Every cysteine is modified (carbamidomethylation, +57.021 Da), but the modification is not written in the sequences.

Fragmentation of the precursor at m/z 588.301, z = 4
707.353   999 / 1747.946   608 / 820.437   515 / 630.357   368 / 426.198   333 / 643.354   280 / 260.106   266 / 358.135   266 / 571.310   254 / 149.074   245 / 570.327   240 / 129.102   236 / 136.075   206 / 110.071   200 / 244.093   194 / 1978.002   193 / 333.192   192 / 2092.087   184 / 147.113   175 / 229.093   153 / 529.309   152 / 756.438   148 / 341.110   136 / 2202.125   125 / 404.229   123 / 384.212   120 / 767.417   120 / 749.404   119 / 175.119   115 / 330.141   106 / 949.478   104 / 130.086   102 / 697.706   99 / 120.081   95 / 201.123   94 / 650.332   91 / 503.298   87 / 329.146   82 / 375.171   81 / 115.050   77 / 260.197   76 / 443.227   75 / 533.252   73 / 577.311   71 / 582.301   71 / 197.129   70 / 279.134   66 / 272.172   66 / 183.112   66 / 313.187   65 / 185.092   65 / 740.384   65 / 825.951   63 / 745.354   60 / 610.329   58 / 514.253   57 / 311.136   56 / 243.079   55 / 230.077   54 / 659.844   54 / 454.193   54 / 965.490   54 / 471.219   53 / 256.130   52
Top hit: MQLDN[Deamidated]PSKVQQAELHTGSLPR (very likely)
Monoisotopic mass: 2349.1747 Da
Intensity explained: 31%
Cleavages seen: 10 of 20
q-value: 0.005
Taxon: Homo sapiens
Neutral mass: 2349.175 Da
Residues the ladder does not order: D4-N5, S7-L14, G17-L19
Assignments: y1 +R = 175.119, y2 +P = 272.172, y5 +GSL = 529.309, y6 +T = 630.357, y7 +H = 767.417, y7^2+ = 384.212, y15^2+ = 825.951, y16 +P = 1747.946, y18 +DN[Deamidated] = 1978.002, y19^3+ +L = 697.706, y20^3+ +Q = 740.384, b2 +MQ = 260.106, y7-18 = 749.404, y12-18^2+ = 659.844, y20-17 = 2202.125, b2-17 = 243.079, internal-QAE-18 = 311.136, internal-PSK = 313.187, internal-QAE = 329.146, imm(H) = 110.071

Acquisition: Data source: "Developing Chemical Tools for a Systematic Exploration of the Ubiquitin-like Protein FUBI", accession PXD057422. This one is from Homo sapiens. Sample conditions: strain: HEK293T; material: cell lysate pulldown; extract: neutravidin affinity pulldown. Digestion: trypsin. Instrument: Orbitrap Exploris 480. Fragment peaks have been charge-reduced to 1+ wherever their charge could be determined.